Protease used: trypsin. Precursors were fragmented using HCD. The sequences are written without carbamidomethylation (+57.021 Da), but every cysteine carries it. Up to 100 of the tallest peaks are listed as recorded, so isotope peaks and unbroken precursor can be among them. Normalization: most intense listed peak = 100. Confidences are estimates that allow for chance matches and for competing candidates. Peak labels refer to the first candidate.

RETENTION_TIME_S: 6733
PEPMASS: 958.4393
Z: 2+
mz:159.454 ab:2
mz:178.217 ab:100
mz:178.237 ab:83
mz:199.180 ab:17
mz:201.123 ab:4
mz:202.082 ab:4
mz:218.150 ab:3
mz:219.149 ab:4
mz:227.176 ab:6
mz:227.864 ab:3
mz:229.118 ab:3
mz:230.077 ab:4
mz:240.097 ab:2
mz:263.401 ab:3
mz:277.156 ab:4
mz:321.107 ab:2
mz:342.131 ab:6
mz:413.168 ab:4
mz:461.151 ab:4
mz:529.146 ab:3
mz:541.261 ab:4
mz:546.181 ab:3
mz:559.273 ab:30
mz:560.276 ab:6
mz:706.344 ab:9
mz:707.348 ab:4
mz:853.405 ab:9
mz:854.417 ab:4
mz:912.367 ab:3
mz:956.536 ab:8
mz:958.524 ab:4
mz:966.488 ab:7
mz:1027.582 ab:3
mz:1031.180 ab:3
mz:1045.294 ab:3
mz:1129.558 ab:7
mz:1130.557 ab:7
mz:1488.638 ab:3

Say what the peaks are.
218.150 -> y2 +AK, 559.273 -> y5 +PDE, 706.344 -> y6 +F, 853.405 -> y7 +F, 966.488 -> y8 +I, 1129.558 -> y9 +Y, 230.077 -> b2 +ND, 546.181 -> b5 +NSD, 201.123 -> y2-17, 541.261 -> y5-18, 529.146 -> b5-17, 202.082 -> a2, 342.131 -> int PDE, 413.168 -> int PDEA, 560.276 -> y5 iso1, 707.348 -> y6 iso1, 1130.557 -> y9 iso1

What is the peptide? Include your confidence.
NDNSDQLYIFFPDEAK
Assignment confidence: firm
Close rivals: n/a

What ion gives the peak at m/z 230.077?
The peak at m/z 230.077 is b2: the first 2 residues (ND), charge 1+.

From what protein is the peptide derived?
DNA-directed RNA polymerases II and IV subunit 5A (NRPB5A, O81098), residues 61 to 76 (other genes whose proteins hold it: 1).

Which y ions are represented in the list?
y2, y5, y6, y7, y8 and y9.